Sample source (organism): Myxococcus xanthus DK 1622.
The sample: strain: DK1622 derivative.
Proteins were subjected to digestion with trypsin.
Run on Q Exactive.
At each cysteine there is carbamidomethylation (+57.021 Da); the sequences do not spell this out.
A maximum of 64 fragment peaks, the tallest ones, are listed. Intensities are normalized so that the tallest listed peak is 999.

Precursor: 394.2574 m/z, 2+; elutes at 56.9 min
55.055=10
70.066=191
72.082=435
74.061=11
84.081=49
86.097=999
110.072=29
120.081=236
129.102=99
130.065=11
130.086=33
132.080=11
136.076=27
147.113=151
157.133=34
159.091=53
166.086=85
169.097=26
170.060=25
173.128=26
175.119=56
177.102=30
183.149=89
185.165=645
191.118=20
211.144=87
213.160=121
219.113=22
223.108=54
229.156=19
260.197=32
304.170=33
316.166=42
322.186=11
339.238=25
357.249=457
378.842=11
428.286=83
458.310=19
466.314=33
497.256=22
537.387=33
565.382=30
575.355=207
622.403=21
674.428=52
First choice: LVFAPLK
Certainty: almost certain, 99%
Not ruled out: none in contention
Modified residues: none
Formula: C40H66N8O8
Theoretical neutral mass: 786.5004 Da
Protein: Long-chain-fatty-acid--CoA ligase (MXAN_3518, Q1D6L1)
Location: 343-349
Organism: Myxococcus xanthus
Neutral mass: 786.500 Da
Order not fixed by the main ion series: none
Labelled peaks: 147.113 = y1 | 260.197 = y2 | 357.249 = y3 | 428.286 = y4 | 575.355 = y5 | 674.428 = y6 | 213.160 = b2 | 129.102 = y1-H2O | 130.086 = y1-NH3 | 339.238 = y3-H2O | 185.165 = a2 | 169.097 = int AP | 183.149 = int PL-CO | 191.118 = int FA-CO | 211.144 = int PL | 219.113 = int FA | 316.166 = int FAP | 70.066 = immonium P | 72.082 = immonium V | 84.081 = immonium K-NH3 | 86.097 = immonium L/I | 120.081 = immonium F